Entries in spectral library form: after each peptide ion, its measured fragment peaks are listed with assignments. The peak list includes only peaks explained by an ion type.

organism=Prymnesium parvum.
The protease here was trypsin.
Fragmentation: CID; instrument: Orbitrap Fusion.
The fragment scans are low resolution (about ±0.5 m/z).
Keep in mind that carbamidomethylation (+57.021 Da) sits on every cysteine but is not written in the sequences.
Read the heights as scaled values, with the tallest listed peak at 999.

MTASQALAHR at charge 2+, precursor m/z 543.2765
158.08 40 y1-NH3
175.06 132 y1
205.18 48 a2
215.02 42 b2-H2O
233.11 132 b2
286.22 119 b3-H2O
312.11 160 y2
383.23 340 y3
427.12 188 y8^2+
479.17 103 y4-NH3
496.30 239 y4
501.20 51 b5-H2O
519.22 58 b5
534.32 999 p-H2O^2+
567.33 243 y5
572.29 53 b6-H2O
590.25 53 b6
703.31 49 b7
782.39 129 y7
783.42 73 y7 isotope
853.48 251 y8
854.49 77 y8 isotope
954.49 38 y9
Estimated confidence: 0.99

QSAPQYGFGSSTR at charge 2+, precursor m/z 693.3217
216.05 34 b2
269.24 31 b3-H2O
276.24 42 y2
287.09 55 b3
450.18 50 y4
489.18 29 y5-H2O
495.13 45 b5-NH3
507.25 206 y5
550.20 195 y10^2+
585.74 99 y11^2+
636.27 42 y6-H2O
654.35 46 y6
657.35 36 b6-H2O
675.27 122 b6
684.27 999 p-H2O^2+
711.27 143 y7
874.32 102 y8
1099.55 264 y10
Estimated confidence: 0.99